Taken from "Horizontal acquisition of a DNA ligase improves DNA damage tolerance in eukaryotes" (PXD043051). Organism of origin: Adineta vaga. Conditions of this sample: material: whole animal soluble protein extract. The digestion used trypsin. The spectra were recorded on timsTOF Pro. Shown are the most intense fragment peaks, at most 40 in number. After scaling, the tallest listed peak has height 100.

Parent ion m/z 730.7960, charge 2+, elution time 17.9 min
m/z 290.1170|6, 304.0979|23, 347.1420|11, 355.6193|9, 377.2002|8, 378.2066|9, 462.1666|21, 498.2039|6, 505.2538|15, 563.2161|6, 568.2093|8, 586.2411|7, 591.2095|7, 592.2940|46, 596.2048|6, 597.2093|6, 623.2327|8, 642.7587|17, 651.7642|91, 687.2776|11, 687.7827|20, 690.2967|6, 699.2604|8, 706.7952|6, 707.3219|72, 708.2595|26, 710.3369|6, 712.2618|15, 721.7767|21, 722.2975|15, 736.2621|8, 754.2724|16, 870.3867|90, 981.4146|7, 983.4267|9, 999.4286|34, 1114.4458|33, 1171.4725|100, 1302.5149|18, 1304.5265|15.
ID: SAMGDEYDSQTEK
ID confidence: 0.99
Modified residues: none
Chemical formula: C58H89N15O27S
Calculated monoisotopic mass: 1459.5773 Da
Precursor mass error: +0.1 ppm
Share of listed intensity explained: 77%
Annotation: {"y3+": 377.2002, "y4+": 505.2538, "y5+": 592.2940, "y6+": 707.3219, "y7+": 870.3867, "y8+": 999.4286, "y9+": 1114.4458, "y10+": 1171.4725, "y10++": 586.2411, "y11+": 1302.5149, "y11++": 651.7642, "y12++": 687.2776, "b3+": 290.1170, "b4+": 347.1420, "b5+": 462.1666, "b6+": 591.2095, "b7+": 754.2724, "y6-NH3+": 690.2967, "y8-H2O+": 981.4146, "y11-H2O++": 642.7587, "b7-H2O+": 736.2621, "a6+": 563.2161, "int. MGD": 304.0979}